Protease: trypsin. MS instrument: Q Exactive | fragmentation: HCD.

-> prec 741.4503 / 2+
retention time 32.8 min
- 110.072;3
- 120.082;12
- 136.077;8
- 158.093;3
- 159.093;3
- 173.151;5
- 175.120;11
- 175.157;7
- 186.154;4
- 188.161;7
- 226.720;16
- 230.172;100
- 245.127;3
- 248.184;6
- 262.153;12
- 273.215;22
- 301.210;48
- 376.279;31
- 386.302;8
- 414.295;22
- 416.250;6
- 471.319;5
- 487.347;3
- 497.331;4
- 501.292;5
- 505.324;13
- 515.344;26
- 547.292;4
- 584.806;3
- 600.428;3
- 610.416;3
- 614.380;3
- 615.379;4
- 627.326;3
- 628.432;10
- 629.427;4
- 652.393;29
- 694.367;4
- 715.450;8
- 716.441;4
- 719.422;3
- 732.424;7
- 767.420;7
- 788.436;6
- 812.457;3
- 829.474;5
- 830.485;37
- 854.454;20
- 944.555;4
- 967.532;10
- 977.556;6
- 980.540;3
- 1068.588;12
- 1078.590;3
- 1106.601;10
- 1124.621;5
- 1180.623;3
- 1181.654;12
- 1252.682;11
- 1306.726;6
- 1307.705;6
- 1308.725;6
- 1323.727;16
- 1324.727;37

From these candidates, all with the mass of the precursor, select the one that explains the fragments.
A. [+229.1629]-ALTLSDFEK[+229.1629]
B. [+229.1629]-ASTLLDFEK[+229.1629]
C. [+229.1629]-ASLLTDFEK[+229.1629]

Choice A ([+229.1629]-ALTLSDFEK[+229.1629]). Matching b and y ions: 14 for A, 10 for B and 10 for C.

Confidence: 99%
Peak identities:
y1+: 376.28
y2+: 505.32
y3+: 652.39
y4+: 767.42
y5+: 854.45
y6+: 967.53
y7+: 1068.59
b1+: 301.21
b2+: 414.30
b3+: 515.34
b4+: 628.43
b6+: 830.49
b7+: 977.56
b8+: 1106.60
b3-H2O+: 497.33
b4-H2O+: 610.42
a1+: 273.22
a2+: 386.30
a3+: 487.35
a4+: 600.43
immonium F: 120.08
whole tag: 230.17
b4+ iso1: 629.43